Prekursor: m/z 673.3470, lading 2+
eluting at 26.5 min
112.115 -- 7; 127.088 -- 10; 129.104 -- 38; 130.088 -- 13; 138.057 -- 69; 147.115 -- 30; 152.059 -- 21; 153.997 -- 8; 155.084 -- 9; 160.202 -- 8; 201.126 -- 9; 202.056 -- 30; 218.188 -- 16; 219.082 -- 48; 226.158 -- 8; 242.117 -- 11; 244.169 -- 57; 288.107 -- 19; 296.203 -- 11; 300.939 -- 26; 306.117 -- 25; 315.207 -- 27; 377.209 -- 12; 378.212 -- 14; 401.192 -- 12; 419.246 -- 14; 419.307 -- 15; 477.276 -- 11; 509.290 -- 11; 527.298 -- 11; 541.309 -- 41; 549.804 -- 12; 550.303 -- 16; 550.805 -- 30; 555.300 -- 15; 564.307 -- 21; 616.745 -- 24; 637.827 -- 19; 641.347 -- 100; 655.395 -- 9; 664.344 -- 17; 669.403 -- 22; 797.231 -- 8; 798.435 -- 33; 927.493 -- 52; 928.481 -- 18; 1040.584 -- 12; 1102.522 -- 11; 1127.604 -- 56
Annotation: y1 +K = 147.115, y2 +P = 244.169, y3 +A = 315.207, y5 +PE = 541.309, y6 +K = 669.403, y8 +EE = 927.493, y9 +I = 1040.584, y10 +S = 1127.604, y10++ = 564.307, y11++ +M(ox) = 637.827, b2 +AM(ox) = 219.082, b3 +S = 306.117, b10 = 1102.522, y1-H2O = 129.104, y1-NH3 = 130.088, y2-H2O = 226.158, y10-H2O++ = 555.300, b2-CH4SO = 155.084, b3-CH4SO = 242.117, b3-H2O = 288.107, b4-H2O = 401.192, precursor-CH4SO++ = 641.347, precursor-H2O++ = 664.344, internal-SI = 201.126
Peptide candidates: {"AM(ox)SIEEKPEAPK": "very strong, 99%"}
Modifications: oxidation on M2
Molecular formula: C57H96N14O21S
Calculated mass: 1344.6595 Da
Error: +14.8 ppm
Explained intensity: 60%
Backbone bonds with an ion: 9 of 11
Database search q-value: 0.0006
From protein: Glucose-1-phosphate thymidylyltransferase (rfbA, A0A2R7ZXY9)
Species: Carnobacterium divergens

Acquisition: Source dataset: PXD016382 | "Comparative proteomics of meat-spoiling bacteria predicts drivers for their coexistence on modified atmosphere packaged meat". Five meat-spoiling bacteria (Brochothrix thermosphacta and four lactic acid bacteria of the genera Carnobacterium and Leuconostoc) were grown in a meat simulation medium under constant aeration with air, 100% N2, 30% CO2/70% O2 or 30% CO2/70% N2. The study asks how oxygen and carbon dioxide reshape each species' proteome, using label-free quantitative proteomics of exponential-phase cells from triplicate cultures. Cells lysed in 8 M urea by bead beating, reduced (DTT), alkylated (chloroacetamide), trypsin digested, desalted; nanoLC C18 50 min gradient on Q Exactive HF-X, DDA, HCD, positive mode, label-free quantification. Proteolysis was carried out with trypsin. Instrument and fragmentation method: Q Exactive HF-X, HCD.